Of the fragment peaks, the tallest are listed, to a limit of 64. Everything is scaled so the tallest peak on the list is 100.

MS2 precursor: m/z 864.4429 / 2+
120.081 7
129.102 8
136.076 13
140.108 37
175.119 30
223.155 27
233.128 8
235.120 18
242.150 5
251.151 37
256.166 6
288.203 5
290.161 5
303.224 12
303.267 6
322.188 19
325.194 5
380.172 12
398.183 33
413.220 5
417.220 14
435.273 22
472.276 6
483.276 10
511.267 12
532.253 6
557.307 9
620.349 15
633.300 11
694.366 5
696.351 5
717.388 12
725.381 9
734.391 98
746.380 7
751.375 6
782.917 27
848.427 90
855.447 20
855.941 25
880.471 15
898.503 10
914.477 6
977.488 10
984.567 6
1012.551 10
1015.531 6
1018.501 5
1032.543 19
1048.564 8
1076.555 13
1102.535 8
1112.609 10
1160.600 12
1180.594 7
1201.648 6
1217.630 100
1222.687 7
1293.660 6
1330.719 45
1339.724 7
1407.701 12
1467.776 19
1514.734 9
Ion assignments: 175.119 -> y1 | 288.203 -> y2 | 435.273 -> y3 | 751.375 -> y7 | 848.427 -> y8 | 1032.543 -> y9 | 1160.600 -> y10 | 1217.630 -> y11 | 1330.719 -> y12 | 1467.776 -> y13 | 734.391 -> y13^2+ | 782.917 -> y14^2+ | 398.183 -> b3 | 511.267 -> b4 | 696.351 -> b6 | 880.471 -> b7 | 1015.531 -> y9-17 | 725.381 -> y13-18^2+ | 380.172 -> b3-18 | 233.128 -> a2 | 483.276 -> a4 | 855.447 -> prec-18^2+ | 855.941 -> prec-17^2+ | 223.155 -> HL-28 internal | 235.120 -> PH internal | 251.151 -> HL internal | 120.081 -> imm F | 136.076 -> imm Y
Ranked matches: {"YPHLGQK(prop)PGGSDFLR": "90%"}
Monoisotopic mass: 1726.8791 Da; Mass error: -4.5 ppm; Explained intensity: 69%; Cleavages seen: 11 of 14; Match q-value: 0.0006; Species: Homo sapiens; Precursor neutral mass: 1726.871 Da; Residues whose order the peaks leave open: G9-D12

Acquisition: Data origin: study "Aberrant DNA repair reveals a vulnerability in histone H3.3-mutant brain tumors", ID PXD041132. The sample analysed here came from Homo sapiens. Enzyme used for proteolysis: trypsin. Spectra from Q Exactive HF, fragmentation method HCD.